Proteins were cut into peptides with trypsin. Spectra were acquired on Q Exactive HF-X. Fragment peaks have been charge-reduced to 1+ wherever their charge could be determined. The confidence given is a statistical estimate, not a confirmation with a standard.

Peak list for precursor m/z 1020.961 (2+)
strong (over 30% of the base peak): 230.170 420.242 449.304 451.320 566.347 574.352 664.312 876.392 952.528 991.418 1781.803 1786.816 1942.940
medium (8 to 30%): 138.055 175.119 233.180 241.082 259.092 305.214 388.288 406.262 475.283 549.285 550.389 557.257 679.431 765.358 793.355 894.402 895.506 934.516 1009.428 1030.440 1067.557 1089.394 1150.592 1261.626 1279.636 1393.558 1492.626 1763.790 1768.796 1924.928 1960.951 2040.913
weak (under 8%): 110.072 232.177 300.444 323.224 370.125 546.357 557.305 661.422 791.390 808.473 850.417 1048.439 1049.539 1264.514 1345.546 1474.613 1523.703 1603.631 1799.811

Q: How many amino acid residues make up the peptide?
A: A total of 12 residues.

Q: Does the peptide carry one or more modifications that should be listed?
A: Yes, the peptide is modified: a TMTpro tag on the N-terminus, phosphorylation on T5 and a TMTpro tag on K12.

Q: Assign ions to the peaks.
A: int EE-H2O at 241.082 | int EE at 259.092 | tag ion at 305.214 | b1 at 420.242 | y1 at 451.320 | b2 at 549.285 | y2 at 550.389 | y3-H2O at 661.422 | b3 at 664.312 | y3 at 679.431 | a4 at 765.358 | b4 at 793.355 | y4 at 808.473 | b5-H3PO4 at 876.392 | y5 at 895.506 | y6-H2O at 934.516 | y6 at 952.528 | b6-H3PO4 at 991.418 | b7-H3PO4 at 1048.439 | y7-H2O at 1049.539 | y7 at 1067.557 | b6 at 1089.394 | y8-H3PO4 at 1150.592 | b9-H3PO4 at 1264.514 | y9-H3PO4 at 1279.636 | b10-H3PO4 at 1393.558 | y10 at 1492.626 | y11-H3PO4 at 1523.703 | p at 2040.913

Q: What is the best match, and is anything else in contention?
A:
1. [TMTpro]-DEDET[Phospho]DGSEEVK[TMTpro]	99%

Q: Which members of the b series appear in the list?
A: b1, b2, b3, b4 and b6.

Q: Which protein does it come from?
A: Protein phosphatase 1 regulatory subunit 12B (PPP1R12B, O60237), residues 816 to 827.

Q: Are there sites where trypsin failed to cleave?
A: There are none.

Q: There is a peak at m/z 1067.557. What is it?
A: Identity of m/z 1067.557: y7 - the last 7 residues (DGSEEVK), charge 1+.